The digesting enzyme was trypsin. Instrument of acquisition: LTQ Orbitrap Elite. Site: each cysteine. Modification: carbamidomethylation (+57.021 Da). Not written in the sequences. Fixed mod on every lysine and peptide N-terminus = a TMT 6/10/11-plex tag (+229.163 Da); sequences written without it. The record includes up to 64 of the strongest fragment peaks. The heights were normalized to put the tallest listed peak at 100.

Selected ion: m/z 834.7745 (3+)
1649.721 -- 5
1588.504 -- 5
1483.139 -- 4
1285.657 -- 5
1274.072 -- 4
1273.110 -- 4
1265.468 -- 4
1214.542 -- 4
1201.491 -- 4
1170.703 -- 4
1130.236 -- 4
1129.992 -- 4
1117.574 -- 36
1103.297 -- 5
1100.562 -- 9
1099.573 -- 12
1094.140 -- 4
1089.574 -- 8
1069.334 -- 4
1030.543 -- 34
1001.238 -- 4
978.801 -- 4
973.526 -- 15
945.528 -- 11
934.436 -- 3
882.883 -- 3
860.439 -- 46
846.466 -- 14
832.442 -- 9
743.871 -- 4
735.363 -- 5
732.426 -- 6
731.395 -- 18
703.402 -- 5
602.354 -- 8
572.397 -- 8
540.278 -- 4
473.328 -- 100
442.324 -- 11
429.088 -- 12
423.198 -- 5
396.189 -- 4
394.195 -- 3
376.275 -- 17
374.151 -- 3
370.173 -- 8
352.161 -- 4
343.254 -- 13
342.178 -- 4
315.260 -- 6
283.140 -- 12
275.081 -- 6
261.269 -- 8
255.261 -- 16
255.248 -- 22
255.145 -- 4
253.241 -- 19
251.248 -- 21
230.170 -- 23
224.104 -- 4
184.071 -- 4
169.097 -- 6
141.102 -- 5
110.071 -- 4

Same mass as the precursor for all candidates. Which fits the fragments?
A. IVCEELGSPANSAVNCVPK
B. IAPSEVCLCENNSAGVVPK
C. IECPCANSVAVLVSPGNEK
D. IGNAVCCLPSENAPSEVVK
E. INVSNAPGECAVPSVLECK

A

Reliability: confident
Annotation: 141.102 = int(PA-CO) | 169.097 = int(PA) | 230.170 = intact tag | 275.081 = int(NC) | 283.140 = int(PAN) | 315.260 = a1+ | 343.254 = b1+ | 370.173 = int(SPAN) | 374.151 = int(VNC) | 376.275 = y1+ | 442.324 = b2+ | 473.328 = y2+ | 540.278 = int(PANSAV) | 572.397 = y3+ | 602.354 = b3+ | 703.402 = a4+ | 731.395 = b4+ | 732.426 = y4+ | 832.442 = a5+ | 846.466 = y5+ | 860.439 = b5+ | 945.528 = a6+ | 973.526 = b6+ | 1030.543 = b7+ | 1089.574 = a8+ | 1099.573 = b8-H2O+ | 1117.574 = b8+ | 1285.657 = b10+